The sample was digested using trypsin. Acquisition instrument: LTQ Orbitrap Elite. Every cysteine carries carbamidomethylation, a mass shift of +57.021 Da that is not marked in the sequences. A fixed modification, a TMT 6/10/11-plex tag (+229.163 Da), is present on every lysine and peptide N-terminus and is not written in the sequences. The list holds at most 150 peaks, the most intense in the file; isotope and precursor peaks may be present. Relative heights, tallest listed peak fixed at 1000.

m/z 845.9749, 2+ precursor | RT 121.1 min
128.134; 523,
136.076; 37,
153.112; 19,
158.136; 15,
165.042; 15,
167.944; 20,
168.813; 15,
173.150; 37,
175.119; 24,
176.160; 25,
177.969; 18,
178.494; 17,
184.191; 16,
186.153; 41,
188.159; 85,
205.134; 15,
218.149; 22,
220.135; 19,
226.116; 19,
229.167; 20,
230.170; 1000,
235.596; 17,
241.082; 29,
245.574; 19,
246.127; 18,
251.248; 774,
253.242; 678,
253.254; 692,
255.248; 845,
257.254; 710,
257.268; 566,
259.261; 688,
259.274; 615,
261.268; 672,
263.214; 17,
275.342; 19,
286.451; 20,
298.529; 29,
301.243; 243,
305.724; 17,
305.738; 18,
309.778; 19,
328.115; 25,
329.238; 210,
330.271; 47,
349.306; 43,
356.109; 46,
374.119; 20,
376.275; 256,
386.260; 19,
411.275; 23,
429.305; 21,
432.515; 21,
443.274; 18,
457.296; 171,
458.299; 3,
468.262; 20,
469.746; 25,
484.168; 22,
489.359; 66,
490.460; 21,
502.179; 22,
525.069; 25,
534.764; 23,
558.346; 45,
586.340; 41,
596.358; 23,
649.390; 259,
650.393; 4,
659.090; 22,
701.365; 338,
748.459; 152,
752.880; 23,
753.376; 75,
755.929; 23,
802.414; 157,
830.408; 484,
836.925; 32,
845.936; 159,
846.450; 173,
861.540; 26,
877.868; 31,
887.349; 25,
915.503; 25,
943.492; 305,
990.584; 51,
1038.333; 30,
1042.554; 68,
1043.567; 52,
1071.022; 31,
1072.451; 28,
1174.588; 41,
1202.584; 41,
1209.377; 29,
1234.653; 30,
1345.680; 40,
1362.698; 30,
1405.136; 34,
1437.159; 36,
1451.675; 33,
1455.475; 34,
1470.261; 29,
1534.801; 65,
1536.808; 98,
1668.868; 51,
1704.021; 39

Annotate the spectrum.
* 376.275 = y1 +K
* 489.359 = y2 +L
* 649.390 = y3 +C
* 748.459 = y4 +V
* 861.540 = y5 +I
* 990.584 = y6 +E
* 1234.653 = y8 +ED
* 329.238 = b1 +V
* 457.296 = b2 +Q
* 586.340 = b3 +E
* 701.365 = b4 +D
* 830.408 = b5 +E
* 943.492 = b6 +I
* 1042.554 = b7 +V
* 1202.584 = b8 +C
* 1345.680 = y9-NH3
* 301.243 = a1
* 429.305 = a2
* 558.346 = a3
* 802.414 = a5
* 915.503 = a6
* 1174.588 = a8
* 356.109 = int. EDE-H2O
* 374.119 = int. EDE
* 502.179 = int. QEDE
* 230.170 = intact tag
* 128.134 = tag reporter
* 458.299 = b2+i
* 650.393 = y3+i
* 1043.567 = b7+i

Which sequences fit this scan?
VQEDEIVCLK
Estimated probability: 99%
Close rivals: none

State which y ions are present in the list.
y1, y2, y3, y4, y5, y6 and y8.

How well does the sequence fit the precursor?
Taking 845.9761 as the calculated m/z, the error equals -1.5 ppm.